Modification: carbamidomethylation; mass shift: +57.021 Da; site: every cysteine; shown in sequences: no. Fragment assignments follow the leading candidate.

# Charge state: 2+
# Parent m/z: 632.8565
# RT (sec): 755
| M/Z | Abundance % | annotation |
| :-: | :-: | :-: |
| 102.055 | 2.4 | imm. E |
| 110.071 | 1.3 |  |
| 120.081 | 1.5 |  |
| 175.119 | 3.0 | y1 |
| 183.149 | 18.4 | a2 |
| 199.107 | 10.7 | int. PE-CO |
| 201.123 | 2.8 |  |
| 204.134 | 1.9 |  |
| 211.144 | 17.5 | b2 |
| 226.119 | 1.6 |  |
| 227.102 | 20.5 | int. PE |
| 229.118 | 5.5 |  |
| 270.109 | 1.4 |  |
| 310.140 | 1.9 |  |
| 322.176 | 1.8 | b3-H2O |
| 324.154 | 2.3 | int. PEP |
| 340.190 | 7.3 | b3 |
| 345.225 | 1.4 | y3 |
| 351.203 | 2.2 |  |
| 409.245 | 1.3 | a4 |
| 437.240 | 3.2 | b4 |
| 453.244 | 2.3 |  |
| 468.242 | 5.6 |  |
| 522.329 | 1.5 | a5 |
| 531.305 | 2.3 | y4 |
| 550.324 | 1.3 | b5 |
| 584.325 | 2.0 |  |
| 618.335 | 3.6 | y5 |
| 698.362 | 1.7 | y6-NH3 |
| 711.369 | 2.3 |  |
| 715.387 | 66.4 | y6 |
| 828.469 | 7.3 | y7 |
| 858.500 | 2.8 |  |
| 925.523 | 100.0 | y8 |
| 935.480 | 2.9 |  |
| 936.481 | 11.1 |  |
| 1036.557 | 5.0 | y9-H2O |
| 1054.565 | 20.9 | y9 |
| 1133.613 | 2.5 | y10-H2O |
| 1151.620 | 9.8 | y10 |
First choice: LPEPLPSWVAR [very high]
Molecular formula: C60H93N15O15 | Calculated mass: 1263.6976 Da | Precursor mass error: +0.7 ppm | Share of listed intensity explained: 86% | Backbone bonds with an ion: 9 of 10 | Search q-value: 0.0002 | Precursor neutral mass: 1263.698 Da

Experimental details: Sample details: material: cells. Protease used: trypsin. Acquisition instrument: Orbitrap Fusion Lumos.